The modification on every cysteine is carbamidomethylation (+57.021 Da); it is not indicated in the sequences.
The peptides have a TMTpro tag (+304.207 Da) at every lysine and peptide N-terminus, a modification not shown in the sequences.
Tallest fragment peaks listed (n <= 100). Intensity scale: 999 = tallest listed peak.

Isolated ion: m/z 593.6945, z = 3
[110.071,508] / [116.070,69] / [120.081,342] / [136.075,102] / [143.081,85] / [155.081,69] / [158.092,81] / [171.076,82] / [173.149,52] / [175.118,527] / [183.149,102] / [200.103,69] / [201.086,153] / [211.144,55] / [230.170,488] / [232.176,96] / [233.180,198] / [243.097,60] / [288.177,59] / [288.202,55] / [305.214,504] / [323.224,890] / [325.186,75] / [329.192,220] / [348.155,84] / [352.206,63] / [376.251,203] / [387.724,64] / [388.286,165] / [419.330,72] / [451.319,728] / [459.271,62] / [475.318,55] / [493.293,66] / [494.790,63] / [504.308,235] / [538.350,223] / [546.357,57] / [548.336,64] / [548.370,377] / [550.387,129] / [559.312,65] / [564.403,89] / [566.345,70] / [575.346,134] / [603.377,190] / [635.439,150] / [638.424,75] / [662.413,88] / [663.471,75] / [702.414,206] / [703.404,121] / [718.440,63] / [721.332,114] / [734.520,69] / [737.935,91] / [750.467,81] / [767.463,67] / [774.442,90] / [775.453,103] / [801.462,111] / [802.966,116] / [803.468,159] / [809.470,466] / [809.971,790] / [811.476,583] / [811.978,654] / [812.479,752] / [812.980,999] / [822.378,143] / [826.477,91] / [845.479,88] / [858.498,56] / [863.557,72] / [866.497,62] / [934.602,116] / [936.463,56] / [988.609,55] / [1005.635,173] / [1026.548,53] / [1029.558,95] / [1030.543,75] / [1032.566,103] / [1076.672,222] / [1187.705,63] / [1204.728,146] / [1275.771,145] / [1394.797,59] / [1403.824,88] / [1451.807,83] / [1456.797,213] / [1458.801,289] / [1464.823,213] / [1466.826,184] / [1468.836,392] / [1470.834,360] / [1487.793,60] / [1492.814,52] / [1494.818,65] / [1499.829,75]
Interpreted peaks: y1-17 = 158.092; y1 = 175.118; y2 = 288.202; intact tag = 305.214; b1 = 376.251; b2 = 504.308; b3 = 575.346; y10^2 = 702.414; b4 = 703.404; b5 = 774.442; b6 = 845.479; y4 = 863.557; y5 = 934.602; y6-17 = 988.609; y6 = 1005.635; y7 = 1076.672; y8-17 = 1187.705; y8 = 1204.728; y9 = 1275.771; y10 = 1403.824
Potential peptides:
1. AQAQAAAE[+14.0157]KLR, probability 0.85
Formula: C65[13C]14H137N19[15N]4O22
Calculated mass: 1778.0660 Da
Protein: Plectin (PLEC, Q15149)
Organism: Homo sapiens
Order taken from the database: E8-K9

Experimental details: The specimen is from Homo sapiens. Enzymatic digestion was performed using trypsin. Instrument: Orbitrap Exploris 480 (fragmentation by HCD).